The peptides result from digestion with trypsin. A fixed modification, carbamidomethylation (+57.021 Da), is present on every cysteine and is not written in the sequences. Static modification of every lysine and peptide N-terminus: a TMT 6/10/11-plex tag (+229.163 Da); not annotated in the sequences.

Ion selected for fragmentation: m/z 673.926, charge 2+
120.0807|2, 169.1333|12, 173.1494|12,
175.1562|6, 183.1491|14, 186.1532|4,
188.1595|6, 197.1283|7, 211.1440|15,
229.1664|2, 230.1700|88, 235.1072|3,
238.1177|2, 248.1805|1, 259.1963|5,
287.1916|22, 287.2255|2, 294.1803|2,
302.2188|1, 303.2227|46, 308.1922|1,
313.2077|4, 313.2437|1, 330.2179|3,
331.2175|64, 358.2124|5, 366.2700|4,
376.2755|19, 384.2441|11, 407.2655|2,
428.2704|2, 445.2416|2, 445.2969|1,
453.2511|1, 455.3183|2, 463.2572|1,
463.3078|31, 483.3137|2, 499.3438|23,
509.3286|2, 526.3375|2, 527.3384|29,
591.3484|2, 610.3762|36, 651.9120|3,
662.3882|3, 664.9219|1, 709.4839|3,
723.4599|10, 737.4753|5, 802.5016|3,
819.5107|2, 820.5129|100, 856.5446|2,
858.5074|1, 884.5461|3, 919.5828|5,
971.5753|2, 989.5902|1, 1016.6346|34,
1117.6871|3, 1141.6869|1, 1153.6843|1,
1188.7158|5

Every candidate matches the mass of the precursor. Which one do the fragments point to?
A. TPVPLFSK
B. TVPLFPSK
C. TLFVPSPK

Pick A, TPVPLFSK. b and y ions that find a matching peak: 13 for A, 8 for B and 4 for C.

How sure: 99%
Fragment ions: [(376.2755, "y1"), (463.3078, "y2"), (610.3762, "y3"), (723.4599, "y4"), (820.5129, "y5"), (919.5828, "y6"), (1016.6346, "y7"), (331.2175, "b1"), (428.2704, "b2"), (527.3384, "b3"), (737.4753, "b5"), (884.5461, "b6"), (971.5753, "b7"), (445.2969, "y2-H2O"), (802.5016, "y5-H2O"), (509.3286, "b3-H2O"), (303.2227, "a1"), (499.3438, "a3"), (709.4839, "a5"), (856.5446, "a6"), (664.9219, "p-H2O++"), (169.1333, "int. PV-CO"), (183.1491, "int. PL-CO"), (197.1283, "int. PV"), (211.1440, "int. PL"), (235.1072, "int. FS"), (294.1803, "int. PVP"), (358.2124, "int. PLF"), (407.2655, "int. PVPL"), (445.2416, "int. PLFS"), (120.0807, "immonium F"), (230.1700, "whole tag")]